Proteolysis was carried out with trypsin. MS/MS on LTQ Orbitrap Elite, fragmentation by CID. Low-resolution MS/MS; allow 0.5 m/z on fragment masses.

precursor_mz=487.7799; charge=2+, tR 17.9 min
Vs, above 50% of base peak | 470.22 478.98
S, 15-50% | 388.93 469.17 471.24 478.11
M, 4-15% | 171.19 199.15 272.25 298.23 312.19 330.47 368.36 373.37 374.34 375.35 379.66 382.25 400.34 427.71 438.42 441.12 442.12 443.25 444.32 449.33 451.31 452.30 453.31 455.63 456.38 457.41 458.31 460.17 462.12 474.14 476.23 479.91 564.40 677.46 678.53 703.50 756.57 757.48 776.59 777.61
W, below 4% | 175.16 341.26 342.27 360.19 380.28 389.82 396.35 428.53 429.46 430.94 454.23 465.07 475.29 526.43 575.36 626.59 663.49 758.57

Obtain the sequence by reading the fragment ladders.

The precursor at m/z 487.7799 with charge 2+ has a neutral mass of 973.545 Da.

In the y series, reading runs from the C-terminus and begins at water plus a proton (19.018):
y1 175.16: +156.14 = R
y2 312.19: +137.03 = H
y3 449.33: +137.14 = H
y4 564.40: +115.07 = D
y5 677.46: +113.06 = L/I
y6 776.59: +99.13 = V
The last y ion falls 197.96 short of MH+, which corresponds to a gap (could be P + T, or V + V, in either order)

b series, N-terminal residue first, counted from a proton (1.007):
b2 199.15: +198.14 = a gap (could be P + T, or V + V, in either order)
b3 298.23: +99.08 = V
b5 526.43: +228.20 = a gap (could be D + L/I, or E + V, or M + P, or N + N, in either order)
b6 663.49: +137.06 = H
Last b ion to MH+ minus water: 293.05 = a gap (could be H + R, in either order)

Reading, N- to C-terminus: [198.14 Da]VLDHHR (unresolved stretches are given as masses). Mass does not tell L from I, so L stands for either.

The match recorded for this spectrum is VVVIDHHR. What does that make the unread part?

Gap 198.14 -> VV (198.137)
Peptide mass: 973.546 Da (calculated).

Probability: 99%
Fragment matches:
m/z 171.19: a2
m/z 175.16: y1
m/z 199.15: b2
m/z 298.23: b3
m/z 312.19: y2
m/z 388.93: y6^2
m/z 438.42: y7^2
m/z 449.33: y3
m/z 478.98: precursor-H2O^2
m/z 526.43: b5
m/z 564.40: y4
m/z 663.49: b6
m/z 677.46: y5
m/z 678.53: y5 13C
m/z 776.59: y6
m/z 777.61: y6 13C